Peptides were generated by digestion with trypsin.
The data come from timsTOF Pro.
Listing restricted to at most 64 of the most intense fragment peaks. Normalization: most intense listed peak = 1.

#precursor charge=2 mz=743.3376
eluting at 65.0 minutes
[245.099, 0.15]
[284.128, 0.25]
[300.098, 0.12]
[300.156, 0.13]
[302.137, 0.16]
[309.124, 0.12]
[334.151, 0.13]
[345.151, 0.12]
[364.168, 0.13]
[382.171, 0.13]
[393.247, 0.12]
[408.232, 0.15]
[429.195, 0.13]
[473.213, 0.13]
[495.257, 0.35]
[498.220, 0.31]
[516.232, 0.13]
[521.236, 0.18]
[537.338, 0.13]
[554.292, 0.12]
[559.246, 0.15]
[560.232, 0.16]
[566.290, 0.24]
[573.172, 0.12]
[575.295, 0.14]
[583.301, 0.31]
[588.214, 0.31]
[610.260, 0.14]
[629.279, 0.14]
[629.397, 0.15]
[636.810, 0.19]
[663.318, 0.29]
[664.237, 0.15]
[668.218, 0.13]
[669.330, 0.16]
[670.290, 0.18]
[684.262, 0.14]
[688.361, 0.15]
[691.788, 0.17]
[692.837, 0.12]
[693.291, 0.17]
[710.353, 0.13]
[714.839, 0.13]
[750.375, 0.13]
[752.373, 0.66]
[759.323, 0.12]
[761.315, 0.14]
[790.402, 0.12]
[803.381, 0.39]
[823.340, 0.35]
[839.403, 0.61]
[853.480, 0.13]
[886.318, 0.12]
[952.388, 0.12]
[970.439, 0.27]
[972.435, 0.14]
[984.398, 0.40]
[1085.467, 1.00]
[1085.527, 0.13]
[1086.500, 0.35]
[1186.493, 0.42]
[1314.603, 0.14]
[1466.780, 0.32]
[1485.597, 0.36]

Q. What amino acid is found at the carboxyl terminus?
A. Lysine, symbol K.

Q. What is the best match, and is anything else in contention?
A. ATEVDMSWASFNK (99%)

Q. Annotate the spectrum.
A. {"b3-H2O": 284.128, "b3": 302.137, "y3": 408.232, "y4": 495.257, "b5-H2O": 498.220, "b5": 516.232, "y5": 566.290, "y6": 752.373, "y7": 839.403, "y8": 970.439, "y9": 1085.467}

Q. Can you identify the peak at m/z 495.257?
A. The peak at m/z 495.257 comes from y4, that is, the last 4 residues (SFNK), charge 1+.

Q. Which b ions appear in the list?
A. b3 and b5.

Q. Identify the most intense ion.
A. The annotation at m/z 1085.467 is y9, which stands for the last 9 residues (DMSWASFNK), charge 1+.